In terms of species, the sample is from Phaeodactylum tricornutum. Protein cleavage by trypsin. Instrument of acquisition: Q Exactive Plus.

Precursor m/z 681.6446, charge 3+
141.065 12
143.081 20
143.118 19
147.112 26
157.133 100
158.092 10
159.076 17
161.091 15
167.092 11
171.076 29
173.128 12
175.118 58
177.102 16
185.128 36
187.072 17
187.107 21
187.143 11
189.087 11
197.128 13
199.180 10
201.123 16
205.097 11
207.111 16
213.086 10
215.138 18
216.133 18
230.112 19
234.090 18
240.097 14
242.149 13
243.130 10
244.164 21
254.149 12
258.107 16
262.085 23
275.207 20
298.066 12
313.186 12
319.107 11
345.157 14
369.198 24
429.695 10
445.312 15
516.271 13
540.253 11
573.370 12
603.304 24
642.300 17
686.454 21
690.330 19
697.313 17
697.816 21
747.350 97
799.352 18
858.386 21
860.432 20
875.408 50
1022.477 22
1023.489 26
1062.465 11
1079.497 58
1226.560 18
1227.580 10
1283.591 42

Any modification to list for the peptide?
Yes, the peptide has carbamidomethylation on C3 and carbamidomethylation on H17.

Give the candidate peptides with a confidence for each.
  ALC[+57.0215]TGEQGFGFQGSSFH[+57.0215]R - 90%

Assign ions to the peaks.
int(TG-H2O) (141.065), a2 (157.133), y1-NH3 (158.092), int(TG) (159.076), y1 (175.118), int(GF-CO) (177.102), b2 (185.128), int(GE) (187.072), int(GF) (205.097), int(EQ-CO) (230.112), int(C[+57.0215]T-CO) (234.090), int(EQ-H2O) (240.097), int(EQ) (258.107), int(C[+57.0215]T) (262.085), int(C[+57.0215]TG) (319.107), b3 (345.157), y2 (369.198), y7-NH3^2 (429.695), y3 (516.271), y9^2 (540.253), y4 (603.304), y11^2 (642.300), y5 (690.330), y12-NH3^2 (697.816), y6 (747.350), y14^2 (799.352), y7-NH3 (858.386), y7 (875.408), y8 (1022.477), y8 13C (1023.489), y9-NH3 (1062.465), y9 (1079.497), y10 (1226.560), y11 (1283.591)